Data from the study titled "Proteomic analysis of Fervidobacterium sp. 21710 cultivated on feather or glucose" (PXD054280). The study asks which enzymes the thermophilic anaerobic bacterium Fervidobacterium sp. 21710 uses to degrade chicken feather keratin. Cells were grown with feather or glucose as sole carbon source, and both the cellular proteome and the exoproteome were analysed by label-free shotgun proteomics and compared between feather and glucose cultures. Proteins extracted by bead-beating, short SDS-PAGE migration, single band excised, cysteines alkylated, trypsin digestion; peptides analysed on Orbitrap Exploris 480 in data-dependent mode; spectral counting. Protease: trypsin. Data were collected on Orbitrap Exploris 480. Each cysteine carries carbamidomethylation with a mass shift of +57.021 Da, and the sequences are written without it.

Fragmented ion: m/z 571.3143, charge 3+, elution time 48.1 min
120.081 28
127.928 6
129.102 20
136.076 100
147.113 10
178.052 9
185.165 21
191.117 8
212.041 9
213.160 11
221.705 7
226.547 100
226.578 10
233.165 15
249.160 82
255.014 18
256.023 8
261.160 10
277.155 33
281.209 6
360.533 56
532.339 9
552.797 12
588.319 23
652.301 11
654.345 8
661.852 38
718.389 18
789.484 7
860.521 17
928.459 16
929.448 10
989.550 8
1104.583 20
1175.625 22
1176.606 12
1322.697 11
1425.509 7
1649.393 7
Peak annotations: 136.076 imm Y; 249.160 a2; 661.852 y12(2+); 277.155 b2; 120.081 imm F; 588.319 y11(2+); 1175.625 y11; 1104.583 y10; 129.102 y1-18; 718.389 y13(2+); 860.521 y8; 233.165 int. IF-28; 552.797 y10(2+); 1322.697 y12; 147.113 y1; 261.160 int. IF; 532.339 y5; 989.550 y9; 789.484 y7
Top hit: YLIFADEAEKSGLKK 0.99
Mods: none | Calculated mass: 1710.9192 Da | Error: +1.1 ppm | Share of listed intensity explained: 59%